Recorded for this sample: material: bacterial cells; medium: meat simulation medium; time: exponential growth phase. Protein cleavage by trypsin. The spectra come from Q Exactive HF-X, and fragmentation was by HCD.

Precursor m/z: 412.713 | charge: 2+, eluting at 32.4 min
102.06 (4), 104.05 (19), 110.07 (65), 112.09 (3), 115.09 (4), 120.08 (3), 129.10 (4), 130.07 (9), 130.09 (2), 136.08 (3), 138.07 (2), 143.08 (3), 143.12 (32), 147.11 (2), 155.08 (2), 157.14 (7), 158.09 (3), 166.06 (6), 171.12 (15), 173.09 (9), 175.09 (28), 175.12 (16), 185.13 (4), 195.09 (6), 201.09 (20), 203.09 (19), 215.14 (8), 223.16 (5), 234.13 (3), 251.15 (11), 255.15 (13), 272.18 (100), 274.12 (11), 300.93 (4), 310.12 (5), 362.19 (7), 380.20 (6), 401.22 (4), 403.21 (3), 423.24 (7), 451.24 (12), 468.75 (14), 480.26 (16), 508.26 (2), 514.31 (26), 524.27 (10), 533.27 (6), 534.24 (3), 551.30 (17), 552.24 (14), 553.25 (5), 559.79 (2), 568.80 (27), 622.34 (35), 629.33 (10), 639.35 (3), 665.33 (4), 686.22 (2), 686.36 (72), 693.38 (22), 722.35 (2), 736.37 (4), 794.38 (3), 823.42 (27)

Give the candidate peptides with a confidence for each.
MAAAGFTR [0.99]

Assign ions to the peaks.
Imm-M 104.05, Imm-R-NH3 112.09, Imm-F 120.08, y1-NH3 158.09, a2 175.09, y1 175.12, b2 203.09, b3 274.12, y3 423.24, y4 480.26, y5 551.30, y6 622.34, y7 693.38
Apparently also in the isolation window: VAEIHGDIEPR (3+, m/z 412.56): b2 171.12, y2 272.18, y3 401.22, y4 514.31, y5 629.33, y6 686.36, b7 722.35, y7 823.42